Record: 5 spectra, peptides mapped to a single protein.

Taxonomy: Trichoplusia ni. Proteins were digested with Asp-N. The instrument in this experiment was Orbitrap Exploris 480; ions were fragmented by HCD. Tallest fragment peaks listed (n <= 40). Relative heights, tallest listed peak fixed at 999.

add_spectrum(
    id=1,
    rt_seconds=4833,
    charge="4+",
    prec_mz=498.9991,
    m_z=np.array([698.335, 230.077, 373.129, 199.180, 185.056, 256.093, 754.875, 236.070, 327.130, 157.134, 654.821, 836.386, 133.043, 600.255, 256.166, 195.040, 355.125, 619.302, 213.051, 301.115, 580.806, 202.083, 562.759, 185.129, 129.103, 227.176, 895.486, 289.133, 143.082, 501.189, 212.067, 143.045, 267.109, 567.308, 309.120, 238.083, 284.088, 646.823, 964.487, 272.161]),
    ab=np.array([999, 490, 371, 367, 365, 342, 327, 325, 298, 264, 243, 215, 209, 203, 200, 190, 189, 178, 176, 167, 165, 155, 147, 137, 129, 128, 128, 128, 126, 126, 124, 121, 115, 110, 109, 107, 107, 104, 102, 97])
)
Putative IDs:
1. DNAALLSALC[+57.0215]KHVVQHC[+57.0215]G: very high
Fragment matches: 133.04 [imm. C(cam)]; 143.08 [int. AA]; 157.13 [int. AL-CO]; 185.13 [int. AL]; 199.18 [int. LL-CO]; 202.08 [a2]; 212.07 [b2-H2O]; 213.05 [b2-NH3]; 227.18 [int. LL]; 230.08 [b2]; 236.07 [y2]; 256.17 [int. AAL]; 272.16 [int. LSA]; 284.09 [b3-NH3]; 289.13 [int. C[+57.0215]K]; 301.12 [b3]; 355.13 [b4-NH3]; 373.13 [y3]; 501.19 [y4]; 562.76 [y9 2+]; 600.26 [y5]; 619.30 [y10 2+]; 654.82 [y11 2+]; 698.34 [y12 2+]; 754.88 [y13 2+]; 836.39 [y7]; 964.49 [y8]

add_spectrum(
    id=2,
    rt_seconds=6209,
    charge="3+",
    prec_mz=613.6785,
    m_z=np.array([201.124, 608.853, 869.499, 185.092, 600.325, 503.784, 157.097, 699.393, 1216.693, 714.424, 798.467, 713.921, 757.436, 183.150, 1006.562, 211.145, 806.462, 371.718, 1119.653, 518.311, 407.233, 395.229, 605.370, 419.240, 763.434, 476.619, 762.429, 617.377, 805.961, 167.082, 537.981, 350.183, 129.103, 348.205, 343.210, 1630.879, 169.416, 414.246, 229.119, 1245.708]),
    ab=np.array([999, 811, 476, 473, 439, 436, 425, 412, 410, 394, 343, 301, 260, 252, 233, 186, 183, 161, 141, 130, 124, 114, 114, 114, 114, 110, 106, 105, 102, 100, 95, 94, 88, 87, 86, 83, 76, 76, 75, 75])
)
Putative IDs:
1. DLPSPLPLHAVVWAPRA: very high
Fragment matches: 157.10 [int. PS-CO]; 167.08 [int. PS-H2O]; 183.15 [int. LP-CO]; 185.09 [int. PS]; 201.12 [a2]; 211.15 [int. LP]; 229.12 [b2]; 343.21 [y3]; 348.21 [int. PLH]; 395.23 [int. LPSP]; 414.25 [y4]; 419.24 [int. PLHA]; 503.78 [y9 2+]; 518.31 [int. PLHAV]; 600.33 [y5]; 605.37 [int. PSPLPL]; 608.85 [y11 2+]; 617.38 [int. PLHAVV]; 699.39 [y6]; 713.92 [y13 2+]; 714.42 [y13 2+ 13C]; 757.44 [y14 2+]; 798.47 [y7]; 805.96 [y15 2+]; 806.46 [y15 2+ 13C]; 869.50 [y8]; 1006.56 [y9]; 1119.65 [y10]; 1216.69 [y11]

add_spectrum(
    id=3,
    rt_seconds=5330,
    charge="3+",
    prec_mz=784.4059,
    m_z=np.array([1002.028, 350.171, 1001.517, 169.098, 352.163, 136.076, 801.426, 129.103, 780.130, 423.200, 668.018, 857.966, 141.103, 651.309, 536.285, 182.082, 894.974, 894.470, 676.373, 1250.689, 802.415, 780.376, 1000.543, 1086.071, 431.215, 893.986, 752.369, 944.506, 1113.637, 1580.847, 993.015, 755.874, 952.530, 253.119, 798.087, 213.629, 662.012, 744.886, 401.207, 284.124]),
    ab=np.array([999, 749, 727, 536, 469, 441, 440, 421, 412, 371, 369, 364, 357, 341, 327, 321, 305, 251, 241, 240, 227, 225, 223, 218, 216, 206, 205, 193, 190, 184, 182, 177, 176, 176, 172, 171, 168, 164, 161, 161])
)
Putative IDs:
1. DVHALDTHLSTARALLATDPAY: very high
Fragment matches: 136.08 [imm. Y]; 141.10 [int. PA-CO]; 169.10 [int. PA]; 182.08 [y1]; 253.12 [y2]; 284.12 [int. DPA]; 350.17 [y3]; 352.16 [b3]; 401.21 [int. ALDT]; 423.20 [b4]; 536.29 [b5]; 651.31 [b6]; 744.89 [b14 2+]; 752.37 [b7]; 801.43 [b15 2+]; 857.97 [b16 2+]; 993.02 [b19-NH3 2+]; 1000.54 [y19 2+]; 1001.52 [b19 2+]

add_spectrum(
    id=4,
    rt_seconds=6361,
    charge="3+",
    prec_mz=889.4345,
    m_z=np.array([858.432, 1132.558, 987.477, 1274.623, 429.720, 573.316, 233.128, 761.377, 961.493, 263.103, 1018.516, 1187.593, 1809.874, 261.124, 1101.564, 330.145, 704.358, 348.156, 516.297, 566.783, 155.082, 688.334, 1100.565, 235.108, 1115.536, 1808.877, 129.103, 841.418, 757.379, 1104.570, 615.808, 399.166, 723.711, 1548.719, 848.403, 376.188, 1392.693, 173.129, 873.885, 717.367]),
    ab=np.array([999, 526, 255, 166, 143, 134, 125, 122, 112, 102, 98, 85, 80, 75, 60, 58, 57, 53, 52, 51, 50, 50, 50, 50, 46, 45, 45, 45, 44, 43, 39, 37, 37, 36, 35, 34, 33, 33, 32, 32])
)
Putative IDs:
1. DFLQGRMLGNPYSSLEPGMGPLMR: very high
Fragment matches: 155.08 [int. PG]; 233.13 [int. PY-CO]; 235.11 [a2]; 261.12 [int. PY]; 263.10 [b2]; 330.15 [int. PYS-H2O]; 348.16 [int. PYS]; 376.19 [b3]; 429.72 [y8 2+]; 516.30 [y4]; 566.78 [b10 2+]; 573.32 [y5]; 688.33 [b12-NH3 2+]; 704.36 [y6]; 717.37 [b6]; 761.38 [y7]; 848.40 [b7]; 858.43 [y8]; 961.49 [b8]; 987.48 [y9]; 1018.52 [b9]; 1100.57 [y10]; 1101.56 [y10 13C]; 1104.57 [a10]; 1115.54 [b10-NH3]; 1132.56 [b10]; 1187.59 [y11]; 1274.62 [y12]; 1548.72 [b14-H2O]; 1808.88 [b16]; 1809.87 [b16 13C]

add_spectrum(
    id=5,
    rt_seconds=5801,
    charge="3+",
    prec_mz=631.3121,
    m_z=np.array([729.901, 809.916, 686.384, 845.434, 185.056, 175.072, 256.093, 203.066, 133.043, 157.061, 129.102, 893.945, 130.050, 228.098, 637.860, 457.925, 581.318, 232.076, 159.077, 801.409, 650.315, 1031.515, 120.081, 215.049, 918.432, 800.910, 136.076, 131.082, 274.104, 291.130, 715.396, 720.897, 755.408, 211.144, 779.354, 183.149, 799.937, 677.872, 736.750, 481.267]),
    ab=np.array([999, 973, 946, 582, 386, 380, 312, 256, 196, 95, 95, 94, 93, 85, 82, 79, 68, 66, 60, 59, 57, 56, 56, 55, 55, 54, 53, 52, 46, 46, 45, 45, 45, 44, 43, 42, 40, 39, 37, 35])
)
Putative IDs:
1. DSAC[+57.0215]SPLLLREMC[+57.0215]RLA: very high
Fragment matches: 131.08 [int. SA-CO]; 133.04 [imm. C(cam)]; 159.08 [int. SA]; 175.07 [a2]; 183.15 [int. PL-CO]; 185.06 [b2-H2O]; 203.07 [b2]; 211.14 [int. PL]; 232.08 [int. AC[+57.0215]]; 256.09 [b3-H2O]; 274.10 [b3]; 581.32 [y9 2+]; 637.86 [y10 2+]; 650.32 [y5]; 677.87 [y11-NH3 2+]; 686.38 [y11 2+]; 720.90 [y12-H2O 2+]; 729.90 [y12 2+]; 779.35 [y6]; 800.91 [y13-H2O 2+]; 801.41 [y13-NH3 2+]; 809.92 [y13 2+]; 845.43 [y14 2+]; 918.43 [y7-NH3]; 1031.52 [y8-NH3]

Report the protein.
Protein purity of essence (LOC113494523, A0A7E5VK81).